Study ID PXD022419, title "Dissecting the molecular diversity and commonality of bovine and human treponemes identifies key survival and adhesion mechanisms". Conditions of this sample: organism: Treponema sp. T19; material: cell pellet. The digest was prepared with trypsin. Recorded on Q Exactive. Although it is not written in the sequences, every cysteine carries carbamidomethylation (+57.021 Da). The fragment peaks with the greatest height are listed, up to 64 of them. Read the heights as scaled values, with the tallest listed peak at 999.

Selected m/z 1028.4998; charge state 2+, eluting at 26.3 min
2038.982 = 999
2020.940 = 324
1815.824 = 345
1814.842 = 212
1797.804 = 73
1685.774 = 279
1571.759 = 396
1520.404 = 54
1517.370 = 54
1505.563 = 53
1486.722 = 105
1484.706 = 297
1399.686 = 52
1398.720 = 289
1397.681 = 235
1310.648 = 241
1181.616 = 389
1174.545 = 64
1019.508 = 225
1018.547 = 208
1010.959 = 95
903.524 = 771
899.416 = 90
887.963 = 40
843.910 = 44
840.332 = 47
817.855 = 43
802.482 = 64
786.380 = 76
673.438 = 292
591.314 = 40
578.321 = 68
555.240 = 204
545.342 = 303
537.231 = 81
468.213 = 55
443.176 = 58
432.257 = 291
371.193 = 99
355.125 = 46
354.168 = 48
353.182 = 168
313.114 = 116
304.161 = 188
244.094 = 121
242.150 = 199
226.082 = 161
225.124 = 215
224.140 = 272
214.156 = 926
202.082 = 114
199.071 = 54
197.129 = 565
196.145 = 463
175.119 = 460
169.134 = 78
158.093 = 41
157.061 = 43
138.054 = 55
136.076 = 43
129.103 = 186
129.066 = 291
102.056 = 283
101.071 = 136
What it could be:
1. QIENSSSEYDTEKLKER (near certain, 99%)
Chemical formula: C85H138N24O35; Calculated mass: 2054.9756 Da; Precursor error: +4.6 ppm; Backbone bonds with an ion: 15 of 16; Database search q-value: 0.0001; Neutral mass: 2054.985 Da
Peak assignments:
- a1, 101.071
- E immonium, 102.056
- Y immonium, 136.076
- y1-NH3, 158.093
- y1, 175.119
- int(NS), 202.082
- a2, 214.156
- b2-H2O, 224.140
- b2-NH3, 225.124
- int(EN-H2O), 226.082
- b2, 242.150
- int(EN), 244.094
- y2, 304.161
- b3-H2O, 353.182
- b3-NH3, 354.168
- b3, 371.193
- y3, 432.257
- b4-NH3, 468.213
- y4, 545.342
- b5-NH3, 555.240
- y9²⁺, 591.314
- y5, 673.438
- y13²⁺, 786.380
- y6, 802.482
- y15-NH3²⁺, 899.416
- y7, 903.524
- y8, 1018.547
- y9, 1181.616
- y10, 1310.648
- y11, 1397.681
- y12, 1484.706
- y13, 1571.759
- y14, 1685.774
- y15-NH3, 1797.804
- y15, 1814.842